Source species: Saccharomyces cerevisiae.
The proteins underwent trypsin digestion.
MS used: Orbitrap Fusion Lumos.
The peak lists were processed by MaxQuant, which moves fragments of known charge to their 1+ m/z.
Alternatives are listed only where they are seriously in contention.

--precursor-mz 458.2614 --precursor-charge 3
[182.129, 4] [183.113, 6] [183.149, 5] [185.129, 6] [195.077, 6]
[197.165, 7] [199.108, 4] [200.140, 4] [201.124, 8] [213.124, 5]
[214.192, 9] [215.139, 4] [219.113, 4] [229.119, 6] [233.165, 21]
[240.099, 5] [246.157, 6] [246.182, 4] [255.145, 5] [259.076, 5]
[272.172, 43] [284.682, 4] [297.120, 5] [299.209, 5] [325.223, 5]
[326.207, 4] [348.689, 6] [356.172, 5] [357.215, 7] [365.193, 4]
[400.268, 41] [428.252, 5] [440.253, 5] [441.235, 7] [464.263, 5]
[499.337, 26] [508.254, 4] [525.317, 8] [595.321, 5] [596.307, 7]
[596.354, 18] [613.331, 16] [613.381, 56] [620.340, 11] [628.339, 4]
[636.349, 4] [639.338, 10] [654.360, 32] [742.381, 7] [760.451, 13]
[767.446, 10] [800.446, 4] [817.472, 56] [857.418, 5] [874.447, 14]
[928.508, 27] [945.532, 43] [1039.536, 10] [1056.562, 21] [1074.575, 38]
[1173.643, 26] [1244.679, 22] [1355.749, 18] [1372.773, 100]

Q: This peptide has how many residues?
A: Its length is 12 residues.

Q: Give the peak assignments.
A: 272.172 y2, 400.268 y3, 499.337 y4, 613.381 y5, 760.451 y6, 817.472 y7, 945.532 y8, 1074.575 y9, 1173.643 y10, 1244.679 y11, 200.140 b2, 299.209 b3, 428.252 b4, 613.331 b6, 874.447 b8, 255.145 y2-17, 596.354 y5-17, 800.446 y7-17, 928.508 y8-17, 1056.562 y9-18, 182.129 b2-18, 183.113 b2-17, 595.321 b6-18, 596.307 b6-17, 857.418 b8-17, 1372.773 p, 201.124 int VE-28, 229.119 int VE, 325.223 int VKP

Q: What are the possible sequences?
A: KAVEQGFNVKPR
Estimated probability: 99%